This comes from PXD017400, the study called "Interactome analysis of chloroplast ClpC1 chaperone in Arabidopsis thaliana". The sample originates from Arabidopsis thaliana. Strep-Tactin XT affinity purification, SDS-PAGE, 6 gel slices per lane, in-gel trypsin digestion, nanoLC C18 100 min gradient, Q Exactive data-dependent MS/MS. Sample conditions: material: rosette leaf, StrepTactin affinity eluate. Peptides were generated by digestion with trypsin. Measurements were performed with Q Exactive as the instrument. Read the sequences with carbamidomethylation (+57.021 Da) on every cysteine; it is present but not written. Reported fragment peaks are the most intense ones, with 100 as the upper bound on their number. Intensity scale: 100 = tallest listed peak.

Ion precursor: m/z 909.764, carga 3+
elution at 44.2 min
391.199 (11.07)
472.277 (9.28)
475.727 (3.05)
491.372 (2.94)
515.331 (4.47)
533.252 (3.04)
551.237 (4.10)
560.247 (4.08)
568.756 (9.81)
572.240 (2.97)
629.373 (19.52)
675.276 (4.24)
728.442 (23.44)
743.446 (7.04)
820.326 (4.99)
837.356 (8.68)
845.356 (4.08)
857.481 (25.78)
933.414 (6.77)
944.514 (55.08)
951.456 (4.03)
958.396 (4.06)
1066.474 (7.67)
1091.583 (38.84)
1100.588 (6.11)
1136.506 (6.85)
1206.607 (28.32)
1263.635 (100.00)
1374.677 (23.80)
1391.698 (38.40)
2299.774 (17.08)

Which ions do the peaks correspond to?
391.199: b3
515.331: y4
629.373: y5
728.442: y6
820.326: b7-17
837.356: b7
857.481: y7
933.414: b8-17
944.514: y8
1091.583: y9
1136.506: b10
1206.607: y10
1263.635: y11
1374.677: y12-17
1391.698: y12

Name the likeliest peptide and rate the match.
NYLCQSAIDAAEQGDFSEVNNLIR (high, 99%)

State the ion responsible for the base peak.
The peak at m/z 1263.635 is the ion y11, which here means the last 11 residues (GDFSEVNNLIR), charge 1+.